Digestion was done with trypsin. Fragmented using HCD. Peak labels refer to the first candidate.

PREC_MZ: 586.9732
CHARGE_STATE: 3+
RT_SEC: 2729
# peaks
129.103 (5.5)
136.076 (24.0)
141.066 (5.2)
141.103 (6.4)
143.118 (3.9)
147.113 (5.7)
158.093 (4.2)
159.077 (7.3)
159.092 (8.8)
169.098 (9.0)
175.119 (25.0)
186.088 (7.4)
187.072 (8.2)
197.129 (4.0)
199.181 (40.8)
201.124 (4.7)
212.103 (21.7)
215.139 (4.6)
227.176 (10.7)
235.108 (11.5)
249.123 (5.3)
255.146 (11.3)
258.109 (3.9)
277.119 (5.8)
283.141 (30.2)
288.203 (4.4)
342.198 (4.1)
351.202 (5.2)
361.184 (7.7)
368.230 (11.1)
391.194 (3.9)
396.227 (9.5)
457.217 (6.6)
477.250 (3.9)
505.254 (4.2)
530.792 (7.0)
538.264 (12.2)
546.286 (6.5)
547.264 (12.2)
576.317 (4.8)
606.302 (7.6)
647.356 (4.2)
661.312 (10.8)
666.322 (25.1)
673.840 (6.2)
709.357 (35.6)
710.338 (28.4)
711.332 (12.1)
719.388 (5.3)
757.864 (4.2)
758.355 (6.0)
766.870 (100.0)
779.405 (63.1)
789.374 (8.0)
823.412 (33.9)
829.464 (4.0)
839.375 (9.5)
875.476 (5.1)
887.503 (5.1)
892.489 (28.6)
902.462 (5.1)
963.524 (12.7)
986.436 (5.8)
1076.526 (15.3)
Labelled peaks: 175.119 = y1 +R, 505.254 = y4 +QAM, 606.302 = y5 +T, 719.388 = y6 +L, 1076.526 = y9 +PME, 673.840 = y11 2+ +NR, 709.357 = y12 2+ +A, 766.870 = y13 2+ +D, 823.412 = y14 2+ +L, 227.176 = b2 +LL, 158.093 = y1-NH3, 757.864 = y13-H2O 2+, 758.355 = y13-NH3 2+, 199.181 = a2, 457.217 = int DANR
Leading candidate: LLDANRPMELTQAMR - 0.99
PTMs: none; Molecular formula: C73H127N23O23S2; Calculated monoisotopic mass: 1757.8917 Da; Precursor mass error: +3.5 ppm; Share of listed intensity explained: 37%; Bond coverage: 9 of 14; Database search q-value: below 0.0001
Looks chimeric with: GGPAILQFSER [z=2] - 212.103 = b3, 283.141 = b4, 391.194 = y3, 396.227 = b5, 538.264 = y4, 666.322 = y5, 779.405 = y6, 892.489 = y7, 963.524 = y8